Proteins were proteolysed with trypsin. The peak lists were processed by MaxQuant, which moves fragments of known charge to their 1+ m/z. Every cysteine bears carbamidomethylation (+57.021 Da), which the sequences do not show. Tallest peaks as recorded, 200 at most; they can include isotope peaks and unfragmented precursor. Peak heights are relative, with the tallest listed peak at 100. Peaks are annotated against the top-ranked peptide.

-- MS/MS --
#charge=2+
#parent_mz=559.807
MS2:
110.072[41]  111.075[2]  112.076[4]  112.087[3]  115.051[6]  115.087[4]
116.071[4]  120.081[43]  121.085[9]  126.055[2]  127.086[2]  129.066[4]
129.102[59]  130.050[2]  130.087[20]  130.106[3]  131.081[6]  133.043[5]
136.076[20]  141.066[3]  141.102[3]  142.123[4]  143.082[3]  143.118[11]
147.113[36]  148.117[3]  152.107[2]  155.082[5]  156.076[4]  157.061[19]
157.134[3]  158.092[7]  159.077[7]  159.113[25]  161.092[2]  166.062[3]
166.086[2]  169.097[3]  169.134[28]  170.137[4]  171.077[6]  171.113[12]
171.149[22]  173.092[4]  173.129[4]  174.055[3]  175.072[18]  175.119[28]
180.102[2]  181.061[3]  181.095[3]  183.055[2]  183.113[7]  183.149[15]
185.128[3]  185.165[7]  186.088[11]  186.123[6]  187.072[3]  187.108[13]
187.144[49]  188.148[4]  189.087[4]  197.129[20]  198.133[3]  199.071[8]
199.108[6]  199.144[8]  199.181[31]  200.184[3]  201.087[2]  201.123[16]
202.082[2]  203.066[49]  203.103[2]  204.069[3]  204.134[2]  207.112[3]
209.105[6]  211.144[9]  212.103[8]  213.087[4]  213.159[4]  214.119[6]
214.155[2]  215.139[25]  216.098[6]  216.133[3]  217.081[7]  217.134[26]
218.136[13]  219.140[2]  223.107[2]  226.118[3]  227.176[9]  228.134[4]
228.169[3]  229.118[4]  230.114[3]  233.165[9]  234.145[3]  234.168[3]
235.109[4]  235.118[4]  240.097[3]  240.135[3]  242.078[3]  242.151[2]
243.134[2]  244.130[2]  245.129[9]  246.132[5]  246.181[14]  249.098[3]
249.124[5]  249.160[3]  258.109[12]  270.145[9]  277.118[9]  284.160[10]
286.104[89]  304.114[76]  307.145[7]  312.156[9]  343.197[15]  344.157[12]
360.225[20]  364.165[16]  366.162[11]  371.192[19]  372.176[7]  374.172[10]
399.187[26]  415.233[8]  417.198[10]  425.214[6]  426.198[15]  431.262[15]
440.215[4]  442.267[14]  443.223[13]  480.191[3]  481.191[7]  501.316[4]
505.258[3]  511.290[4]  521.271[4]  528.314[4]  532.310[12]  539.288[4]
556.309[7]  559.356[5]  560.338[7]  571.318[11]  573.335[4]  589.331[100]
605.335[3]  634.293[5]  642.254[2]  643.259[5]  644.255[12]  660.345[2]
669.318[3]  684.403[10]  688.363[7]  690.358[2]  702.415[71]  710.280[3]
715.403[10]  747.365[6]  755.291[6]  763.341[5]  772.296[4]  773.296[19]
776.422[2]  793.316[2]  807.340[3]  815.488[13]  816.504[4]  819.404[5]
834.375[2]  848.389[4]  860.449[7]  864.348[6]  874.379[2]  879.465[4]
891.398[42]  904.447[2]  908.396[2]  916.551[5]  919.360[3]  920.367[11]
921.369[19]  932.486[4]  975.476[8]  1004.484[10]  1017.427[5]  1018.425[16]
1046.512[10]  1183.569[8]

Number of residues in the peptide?
Peptide length = 11 residues.

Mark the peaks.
[(129.102, "y1-H2O"), (130.087, "y1-NH3"), (130.106, "y1-H2O 13C"), (147.113, "y1"), (148.117, "y1 13C"), (175.072, "a2"), (203.066, "b2"), (204.069, "b2 13C"), (212.103, "internal-GTA-H2O"), (228.169, "y2-H2O"), (230.114, "internal-GTA"), (246.181, "y2"), (286.104, "b3-H2O"), (304.114, "b3"), (343.197, "y3-NH3"), (344.157, "internal-GTAN"), (360.225, "y3"), (399.187, "b4-H2O"), (417.198, "b4"), (431.262, "y4"), (532.310, "y5"), (571.318, "y6-H2O"), (589.331, "y6"), (684.403, "y7-H2O"), (702.415, "y7"), (916.551, "y9")]

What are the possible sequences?
SDTLLGTANVK - high

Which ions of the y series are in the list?
y1, y2, y3, y4, y5, y6, y7 and y9.

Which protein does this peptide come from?
Coiled-coil and C2 domain-containing protein 1-like isoform X1 (LOC118273457, A0A9R0DAN3, Spodoptera frugiperda), residues 737 to 747 (not unique: other genes encoding it, 1).

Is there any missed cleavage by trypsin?
Missed sites: 0.